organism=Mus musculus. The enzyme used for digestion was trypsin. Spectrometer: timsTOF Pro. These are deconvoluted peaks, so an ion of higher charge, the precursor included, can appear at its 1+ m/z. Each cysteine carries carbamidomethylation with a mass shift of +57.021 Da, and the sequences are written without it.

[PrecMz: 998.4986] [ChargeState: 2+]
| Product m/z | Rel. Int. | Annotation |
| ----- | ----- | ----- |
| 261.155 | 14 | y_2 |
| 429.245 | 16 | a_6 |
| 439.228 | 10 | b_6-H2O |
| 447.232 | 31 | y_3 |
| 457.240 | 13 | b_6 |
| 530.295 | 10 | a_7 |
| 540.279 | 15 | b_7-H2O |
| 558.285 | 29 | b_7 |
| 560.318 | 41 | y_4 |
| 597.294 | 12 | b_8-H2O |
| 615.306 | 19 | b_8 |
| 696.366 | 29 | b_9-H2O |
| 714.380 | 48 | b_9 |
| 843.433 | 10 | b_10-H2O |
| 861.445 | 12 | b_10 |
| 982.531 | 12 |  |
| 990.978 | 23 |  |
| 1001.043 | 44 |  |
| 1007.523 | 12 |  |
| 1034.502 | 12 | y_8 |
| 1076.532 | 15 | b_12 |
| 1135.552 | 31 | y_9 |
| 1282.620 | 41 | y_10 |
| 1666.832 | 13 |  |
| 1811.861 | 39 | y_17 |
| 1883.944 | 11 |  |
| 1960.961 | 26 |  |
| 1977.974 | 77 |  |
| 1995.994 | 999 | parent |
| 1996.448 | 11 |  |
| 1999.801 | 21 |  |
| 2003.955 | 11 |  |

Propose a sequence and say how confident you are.
1. ALGSGATGVFTNSSWLWNK (0.99)

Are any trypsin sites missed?
Missed cleavages: none.

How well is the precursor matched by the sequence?
The m/z should be 998.4998 in theory, so the error is -1.2 ppm.